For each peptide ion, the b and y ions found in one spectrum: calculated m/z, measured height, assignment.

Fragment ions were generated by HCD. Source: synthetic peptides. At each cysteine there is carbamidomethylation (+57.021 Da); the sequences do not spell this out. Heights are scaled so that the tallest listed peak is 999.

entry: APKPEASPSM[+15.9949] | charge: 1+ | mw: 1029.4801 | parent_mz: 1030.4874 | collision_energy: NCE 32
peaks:
'169.097','60' b2
'253.085','80' y2
'297.192','220' b3
'350.138','569' y3
'394.245','50' b4
'437.170','180' y4
'523.287','220' b5
'594.325','450' b6
'681.357','999' b7
'734.303','759' y7
'862.398','140' y8
'865.441','80' b9

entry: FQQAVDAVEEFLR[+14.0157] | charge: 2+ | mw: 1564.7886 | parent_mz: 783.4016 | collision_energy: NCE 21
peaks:
'189.135','110' y1
'276.134','619' b2
'302.219','70' y2
'404.193','350' b3
'449.287','80' y3
'475.230','370' b4
'574.298','539' b5
'578.330','100' y4
'645.838','490' y11 2+
'689.325','170' b6
'707.372','320' y5
'709.867','70' y12 2+
'760.362','140' b7
'806.441','270' y6
'859.431','180' b8
'877.478','270' y7
'988.473','30' b9
'992.505','999' y8
'1091.573','500' y9
'1117.516','60' b10
'1162.610','480' y10
'1290.669','599' y11
'1377.668','50' b12

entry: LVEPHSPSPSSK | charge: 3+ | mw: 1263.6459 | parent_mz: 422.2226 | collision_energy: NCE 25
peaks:
'147.113','37' y1
'213.160','312' b2
'234.145','37' y2
'288.661','37' b5 2+
'301.661','62' y6 2+
'321.177','12' y3
'332.177','37' b6 2+
'342.202','25' b3
'345.177','25' y7 2+
'413.706','612' y8 2+
'418.230','112' y4
'462.233','999' y9 2+
'505.262','37' y5
'526.754','375' y10 2+
'576.288','599' y11 2+
'602.314','312' y6
'689.346','225' y7
'826.405','50' y8
'923.458','62' y9

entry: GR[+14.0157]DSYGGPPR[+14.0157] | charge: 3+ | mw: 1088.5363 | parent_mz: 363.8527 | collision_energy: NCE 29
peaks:
'189.135','280' y1
'192.124','529' y3 2+
'220.634','60' y4 2+
'228.146','20' b2
'286.187','699' y2
'343.172','120' b3
'383.240','529' y3
'430.204','509' b4
'440.262','400' y4
'497.283','999' y5
'593.268','120' b5
'650.289','100' b6
'660.346','20' y6
'707.311','170' b7

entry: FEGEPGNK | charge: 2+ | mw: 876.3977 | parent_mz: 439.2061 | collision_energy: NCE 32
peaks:
'147.113','30' y1
'261.156','80' y2
'277.118','170' b2
'301.151','10' y6 2+
'318.177','80' y3
'334.140','60' b3
'415.230','999' y4
'544.273','20' y5
'601.294','410' y6
'730.337','210' y7

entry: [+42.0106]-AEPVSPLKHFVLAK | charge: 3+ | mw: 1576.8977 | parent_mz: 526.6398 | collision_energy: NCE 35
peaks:
'114.055','370' b1
'147.113','320' y1
'218.150','350' y2
'243.098','130' b2
'289.189','10' y5 2+
'331.234','250' y3
'340.150','30' b3
'357.719','180' y6 2+
'421.766','50' y7 2+
'430.302','120' y4
'478.308','60' y8 2+
'526.834','619' y9 2+
'570.350','999' y10 2+
'577.371','230' y5
'619.885','190' y11 2+
'668.411','549' y12 2+
'714.430','300' y6
'732.932','10' y13 2+
'842.525','150' y7
'955.609','70' y8
'1052.661','220' y9
'1139.693','120' y10
'1238.762','30' y11

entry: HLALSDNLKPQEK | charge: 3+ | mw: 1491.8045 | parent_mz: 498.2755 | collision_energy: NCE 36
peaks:
'147.113','120' y1
'251.150','549' b2
'276.155','140' y2
'315.184','20' y5 2+
'322.187','210' b3
'371.727','10' y6 2+
'404.214','60' y3
'428.748','30' y7 2+
'435.271','170' b4
'486.261','20' y8 2+
'501.267','999' y4
'522.303','60' b5
'529.777','80' y9 2+
'586.320','60' y10 2+
'621.838','50' y11 2+
'629.362','230' y5
'637.330','180' b6
'678.380','10' y12 2+
'742.446','60' y6
'751.373','180' b7
'856.489','40' y7
'864.457','60' b8
'971.516','30' y8
'1058.548','80' y9

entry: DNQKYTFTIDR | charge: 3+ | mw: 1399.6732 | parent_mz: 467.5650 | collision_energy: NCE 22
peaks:
'175.119','60' y1
'202.119','30' y3 2+
'230.077','100' b2
'252.642','190' y4 2+
'290.146','170' y2
'326.177','140' y5 2+
'358.136','30' b3
'375.674','110' b6 2+
'376.701','20' y6 2+
'403.230','460' y3
'449.209','50' b7 2+
'486.231','50' b4
'499.733','50' b8 2+
'504.278','999' y4
'522.280','100' y8 2+
'586.309','120' y9 2+
'643.330','20' y10 2+
'649.294','110' b5
'651.346','350' y5
'750.342','260' b6
'752.394','70' y6
'897.410','70' b7
'915.457','30' y7
'998.458','10' b8

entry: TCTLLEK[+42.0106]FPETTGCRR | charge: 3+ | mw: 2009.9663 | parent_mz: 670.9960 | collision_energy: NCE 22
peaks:
'262.086','190' b2
'363.133','60' b3
'476.217','40' b4
'488.735','40' y8 2+
'562.269','60' y9 2+
'589.301','20' b5
'647.322','130' y10 2+
'711.843','320' y11 2+
'718.344','20' b6
'768.385','460' y12 2+
'824.927','280' y13 2+
'875.451','999' y14 2+
'955.467','30' y15 2+

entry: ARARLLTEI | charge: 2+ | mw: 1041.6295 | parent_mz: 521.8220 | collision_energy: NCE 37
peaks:
'132.102','545' y1
'228.146','818' b2
'261.145','91' y2
'284.688','182' b5 2+
'341.230','182' b6 2+
'362.192','91' y3
'391.753','272' b7 2+
'456.275','999' b8 2+
'486.303','182' y8 2+
'815.499','636' y7

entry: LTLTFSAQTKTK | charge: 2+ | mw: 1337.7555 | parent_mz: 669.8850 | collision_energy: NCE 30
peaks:
'147.113','160' y1
'215.139','759' b2
'248.160','180' y2
'376.255','100' y3
'429.271','170' b4
'455.753','140' y8 2+
'477.303','140' y4
'506.277','270' y9 2+
'562.819','669' y10 2+
'576.339','20' b5
'605.362','130' y5
'613.343','430' y11 2+
'663.371','30' b6
'676.399','330' y6
'763.431','899' y7
'910.499','949' y8
'1011.547','999' y9
'1124.631','549' y10